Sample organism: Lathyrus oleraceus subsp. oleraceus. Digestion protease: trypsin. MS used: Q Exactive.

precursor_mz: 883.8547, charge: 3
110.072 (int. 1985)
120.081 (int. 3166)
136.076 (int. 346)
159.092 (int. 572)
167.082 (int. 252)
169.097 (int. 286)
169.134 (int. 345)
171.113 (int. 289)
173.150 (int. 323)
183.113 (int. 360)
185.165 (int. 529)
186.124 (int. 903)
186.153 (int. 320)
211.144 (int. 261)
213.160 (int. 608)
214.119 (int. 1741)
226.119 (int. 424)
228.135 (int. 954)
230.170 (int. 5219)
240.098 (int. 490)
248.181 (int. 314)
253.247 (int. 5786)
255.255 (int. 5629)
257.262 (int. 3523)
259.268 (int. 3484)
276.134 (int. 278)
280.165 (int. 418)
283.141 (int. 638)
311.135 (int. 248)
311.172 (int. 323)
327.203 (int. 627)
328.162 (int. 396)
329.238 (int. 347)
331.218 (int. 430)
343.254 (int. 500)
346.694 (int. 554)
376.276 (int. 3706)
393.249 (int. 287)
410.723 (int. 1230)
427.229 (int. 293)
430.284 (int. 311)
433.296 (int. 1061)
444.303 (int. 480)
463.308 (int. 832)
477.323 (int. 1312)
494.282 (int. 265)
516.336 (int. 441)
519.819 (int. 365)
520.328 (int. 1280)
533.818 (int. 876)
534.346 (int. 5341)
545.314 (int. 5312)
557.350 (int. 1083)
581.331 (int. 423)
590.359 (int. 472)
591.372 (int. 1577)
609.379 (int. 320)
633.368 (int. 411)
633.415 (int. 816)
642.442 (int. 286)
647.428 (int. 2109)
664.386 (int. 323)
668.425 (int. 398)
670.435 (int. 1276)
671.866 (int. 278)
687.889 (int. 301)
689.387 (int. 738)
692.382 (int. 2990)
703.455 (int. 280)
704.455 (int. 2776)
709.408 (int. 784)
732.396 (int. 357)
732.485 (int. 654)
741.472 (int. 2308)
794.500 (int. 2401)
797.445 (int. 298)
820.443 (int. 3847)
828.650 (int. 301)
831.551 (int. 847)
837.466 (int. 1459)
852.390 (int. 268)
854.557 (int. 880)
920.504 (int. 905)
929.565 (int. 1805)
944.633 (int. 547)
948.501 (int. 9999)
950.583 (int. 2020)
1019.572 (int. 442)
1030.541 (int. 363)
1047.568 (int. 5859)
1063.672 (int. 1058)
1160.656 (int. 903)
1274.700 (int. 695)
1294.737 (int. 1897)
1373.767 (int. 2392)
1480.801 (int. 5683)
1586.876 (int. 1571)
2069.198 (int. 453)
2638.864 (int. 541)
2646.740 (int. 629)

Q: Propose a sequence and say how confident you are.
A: [+229.1629]-LSDFQQVINVNVLGVFLGTK[+229.1629] (high, 99%)

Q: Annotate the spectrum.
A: 376.276 = y1, 477.323 = y2, 534.346 = y3, 647.428 = y4, 794.500 = y5, 950.583 = y7, 1063.672 = y8, 343.254 = b1, 430.284 = b2, 545.314 = b3, 692.382 = b4, 820.443 = b5, 948.501 = b6, 1047.568 = b7, 1160.656 = b8, 1274.700 = b9, 1373.767 = b10, 1586.876 = b12, 516.336 = y3-18, 1030.541 = b7-17, 664.386 = a4, 920.504 = a6, 1019.572 = a7, 171.113 = int. LG, 185.165 = int. VI-28, 186.124 = int. NV-28, 213.160 = int. VI, 214.119 = int. NV, 228.135 = int. QV, 276.134 = int. FQ, 327.203 = int. VIN, 328.162 = int. NVN, 427.229 = int. NVNV, 120.081 = imm(F), 230.170 = whole tag

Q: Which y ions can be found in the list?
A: y1, y2, y3, y4, y5, y7 and y8.

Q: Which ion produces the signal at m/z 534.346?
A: Ion y3 is the peak at m/z 534.346: the last 3 residues (GTK), charge 1+.

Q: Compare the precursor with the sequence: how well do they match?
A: Theoretical m/z 883.8508; mass error +4.4 ppm.